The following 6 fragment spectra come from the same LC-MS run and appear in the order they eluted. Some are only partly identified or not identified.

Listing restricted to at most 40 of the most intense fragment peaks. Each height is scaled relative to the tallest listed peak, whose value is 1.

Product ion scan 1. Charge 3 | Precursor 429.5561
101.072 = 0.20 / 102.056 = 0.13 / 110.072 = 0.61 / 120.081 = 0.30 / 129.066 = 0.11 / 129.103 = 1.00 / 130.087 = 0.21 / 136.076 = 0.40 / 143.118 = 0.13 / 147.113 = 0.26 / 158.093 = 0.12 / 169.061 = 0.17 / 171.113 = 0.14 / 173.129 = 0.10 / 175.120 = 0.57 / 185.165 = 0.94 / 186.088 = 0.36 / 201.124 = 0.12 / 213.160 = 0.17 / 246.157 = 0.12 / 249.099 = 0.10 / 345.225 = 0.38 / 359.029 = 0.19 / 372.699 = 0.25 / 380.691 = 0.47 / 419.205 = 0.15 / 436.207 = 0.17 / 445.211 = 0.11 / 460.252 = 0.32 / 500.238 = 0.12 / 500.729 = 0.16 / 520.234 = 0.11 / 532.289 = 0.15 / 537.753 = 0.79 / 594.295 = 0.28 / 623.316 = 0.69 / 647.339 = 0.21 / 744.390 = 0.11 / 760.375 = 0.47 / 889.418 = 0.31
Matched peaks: 101.072 (Q immonium), 102.056 (E immonium), 110.072 (H immonium), 136.076 (Y immonium), 143.118 (internal VA-CO), 158.093 (y(1)-NH3+), 171.113 (internal VA), 175.120 (y(1)+), 185.165 (a(2)+), 186.088 (internal GQ), 213.160 (b(2)+), 246.157 (y(2)+), 345.225 (y(3)+), 380.691 (y(6)++), 436.207 (y(7)-H2O++), 445.211 (y(7)++), 460.252 (y(4)+), 500.238 (y(8)-H2O++), 500.729 (y(8)-NH3++), 537.753 (y(9)++), 623.316 (y(5)+), 760.375 (y(6)+), 889.418 (y(7)+)
Peptide call: IVGQEHYDVAR
P(correct): 75%
Close rivals: something else (prob. 25%)

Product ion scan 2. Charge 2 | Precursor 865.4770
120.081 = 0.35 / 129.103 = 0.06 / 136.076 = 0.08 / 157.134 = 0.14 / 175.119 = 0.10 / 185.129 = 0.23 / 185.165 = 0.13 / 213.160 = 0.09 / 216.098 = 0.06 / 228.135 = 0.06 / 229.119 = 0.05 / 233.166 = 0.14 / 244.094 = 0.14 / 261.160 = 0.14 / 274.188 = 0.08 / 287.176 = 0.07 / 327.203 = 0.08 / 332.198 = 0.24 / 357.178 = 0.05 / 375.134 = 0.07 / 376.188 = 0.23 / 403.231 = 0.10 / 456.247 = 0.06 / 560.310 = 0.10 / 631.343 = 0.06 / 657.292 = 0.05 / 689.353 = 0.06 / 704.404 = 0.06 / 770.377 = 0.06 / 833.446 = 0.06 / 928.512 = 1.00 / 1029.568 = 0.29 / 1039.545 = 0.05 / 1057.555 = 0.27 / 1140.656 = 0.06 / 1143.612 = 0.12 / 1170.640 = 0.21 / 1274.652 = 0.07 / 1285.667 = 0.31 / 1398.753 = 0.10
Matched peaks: none
Peptide call: unidentified

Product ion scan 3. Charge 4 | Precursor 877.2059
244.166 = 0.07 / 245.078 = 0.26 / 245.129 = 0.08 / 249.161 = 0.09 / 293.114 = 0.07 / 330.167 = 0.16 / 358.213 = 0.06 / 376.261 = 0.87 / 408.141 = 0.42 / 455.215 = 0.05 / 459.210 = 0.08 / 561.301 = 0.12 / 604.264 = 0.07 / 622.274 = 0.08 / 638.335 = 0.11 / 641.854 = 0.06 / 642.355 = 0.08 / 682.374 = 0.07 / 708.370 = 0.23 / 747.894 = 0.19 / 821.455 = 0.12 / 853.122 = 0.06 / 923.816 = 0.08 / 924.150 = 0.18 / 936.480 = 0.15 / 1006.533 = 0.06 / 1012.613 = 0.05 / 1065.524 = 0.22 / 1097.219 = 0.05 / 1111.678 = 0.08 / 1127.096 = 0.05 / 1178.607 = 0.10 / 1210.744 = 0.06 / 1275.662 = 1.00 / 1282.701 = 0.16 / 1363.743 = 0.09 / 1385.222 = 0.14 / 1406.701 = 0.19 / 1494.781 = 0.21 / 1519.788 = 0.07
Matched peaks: 245.078 (internal DE), 245.129 (internal PF), 293.114 (internal EY), 330.167 (b(3)+), 358.213 (internal PFL), 408.141 (internal DEY), 455.215 (internal PIED), 459.210 (b(4)+), 561.301 (y(5)+), 604.264 (b(5)-H2O+), 622.274 (b(5)+), 638.335 (y(11)++), 708.370 (y(6)+), 821.455 (y(7)+), 936.480 (y(8)+), 1065.524 (y(9)+), 1097.219 (y(28)+++), 1178.607 (y(10)+), 1275.662 (y(11)+), 1406.701 (y(12)+), 1519.788 (y(13)+)
Peptide call: TLDEYIPDPVRPTDQPFLMPIEDIFSIEGR at M+2
P(correct): 90%
Theoretical neutral mass: 3502.7330 Da
Bond coverage: 13 of 29

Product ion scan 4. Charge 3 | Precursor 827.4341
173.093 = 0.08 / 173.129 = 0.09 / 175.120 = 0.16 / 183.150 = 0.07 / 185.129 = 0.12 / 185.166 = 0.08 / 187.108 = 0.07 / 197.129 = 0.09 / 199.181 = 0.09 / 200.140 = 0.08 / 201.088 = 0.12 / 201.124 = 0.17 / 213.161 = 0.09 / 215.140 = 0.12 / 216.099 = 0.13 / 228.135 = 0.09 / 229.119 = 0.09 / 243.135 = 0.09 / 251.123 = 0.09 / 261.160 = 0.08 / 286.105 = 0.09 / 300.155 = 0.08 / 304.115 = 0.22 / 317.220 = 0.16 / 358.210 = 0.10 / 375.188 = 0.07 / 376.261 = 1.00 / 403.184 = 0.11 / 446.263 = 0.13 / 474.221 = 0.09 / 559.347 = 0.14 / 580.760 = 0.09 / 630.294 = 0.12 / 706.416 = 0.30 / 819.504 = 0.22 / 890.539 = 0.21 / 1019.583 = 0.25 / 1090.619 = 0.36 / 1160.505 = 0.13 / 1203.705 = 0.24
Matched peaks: none
Peptide call: not identified

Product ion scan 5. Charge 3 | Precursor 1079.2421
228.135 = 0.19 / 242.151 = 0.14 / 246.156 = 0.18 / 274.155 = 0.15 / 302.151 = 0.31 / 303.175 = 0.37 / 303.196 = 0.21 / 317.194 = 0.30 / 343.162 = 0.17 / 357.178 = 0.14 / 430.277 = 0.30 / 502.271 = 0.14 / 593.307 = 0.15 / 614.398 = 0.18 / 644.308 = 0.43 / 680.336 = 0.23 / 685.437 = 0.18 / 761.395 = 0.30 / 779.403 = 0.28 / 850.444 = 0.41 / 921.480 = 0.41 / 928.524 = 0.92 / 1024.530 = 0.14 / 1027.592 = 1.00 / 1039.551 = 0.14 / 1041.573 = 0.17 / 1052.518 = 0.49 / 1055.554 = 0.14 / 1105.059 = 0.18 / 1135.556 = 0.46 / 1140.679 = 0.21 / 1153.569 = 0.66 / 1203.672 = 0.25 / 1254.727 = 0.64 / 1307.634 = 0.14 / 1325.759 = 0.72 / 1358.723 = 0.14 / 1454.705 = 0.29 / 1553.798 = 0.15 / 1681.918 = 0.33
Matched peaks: 228.135 (internal IN), 242.151 (internal VAA), 246.156 (y(2)+), 302.151 (internal PGF), 317.194 (y(3)+), 343.162 (b(3)+), 357.178 (internal GADL), 430.277 (y(4)+), 593.307 (b(5)+), 614.398 (y(6)+), 680.336 (b(6)+), 685.437 (y(7)+), 761.395 (b(7)-H2O+), 779.403 (b(7)+), 850.444 (b(8)+), 921.480 (b(9)+), 928.524 (y(9)+), 1024.530 (a(10)+), 1027.592 (y(10)+), 1041.573 (y(21)++), 1052.518 (b(10)+), 1135.556 (b(11)-H2O+), 1140.679 (y(11)+), 1153.569 (b(11)+), 1254.727 (y(12)+), 1307.634 (b(13)+), 1325.759 (y(13)+), 1454.705 (b(14)+), 1553.798 (b(15)+), 1681.918 (y(17)+)
Peptide call: DINLHSVAAMTPGFVGADLANLVNEAALLAAR at M+1
P(correct): 99%
Theoretical neutral mass: 3233.6867 Da
Bond coverage: 21 of 31

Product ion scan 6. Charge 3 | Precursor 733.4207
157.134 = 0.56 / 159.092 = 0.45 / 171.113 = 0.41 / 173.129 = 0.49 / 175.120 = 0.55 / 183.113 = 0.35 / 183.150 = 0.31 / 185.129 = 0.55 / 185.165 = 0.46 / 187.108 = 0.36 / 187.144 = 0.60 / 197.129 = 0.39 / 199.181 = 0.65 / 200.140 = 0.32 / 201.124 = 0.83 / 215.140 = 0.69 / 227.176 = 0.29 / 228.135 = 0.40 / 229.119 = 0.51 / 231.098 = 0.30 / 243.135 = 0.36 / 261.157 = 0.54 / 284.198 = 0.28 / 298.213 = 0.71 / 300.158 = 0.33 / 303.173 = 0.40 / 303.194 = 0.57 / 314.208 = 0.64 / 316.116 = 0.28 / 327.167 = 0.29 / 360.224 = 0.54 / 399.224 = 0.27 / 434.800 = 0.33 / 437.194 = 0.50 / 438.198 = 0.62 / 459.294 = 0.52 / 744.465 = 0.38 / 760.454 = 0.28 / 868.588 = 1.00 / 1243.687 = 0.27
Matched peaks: 157.134 (a(2)+), 185.129 (b(2)+), 261.157 (y(2)+), 298.213 (b(3)+), 360.224 (y(3)+), 459.294 (y(4)+), 760.454 (y(7)+)
Peptide call: ALIIIAEDVEGEALSTLVVNK at M+1
P(correct): 90%
Theoretical neutral mass: 2196.2253 Da
Bond coverage: 6 of 20

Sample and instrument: The sample: material: groundwater filter biomass (0.2 µm); setting: karstic carbonate rock aquifer groundwater; extract: phenol-chloroform protein extract, in-gel tryptic digest. For digestion, trypsin was used. Instrument: Q Exactive HF, HCD.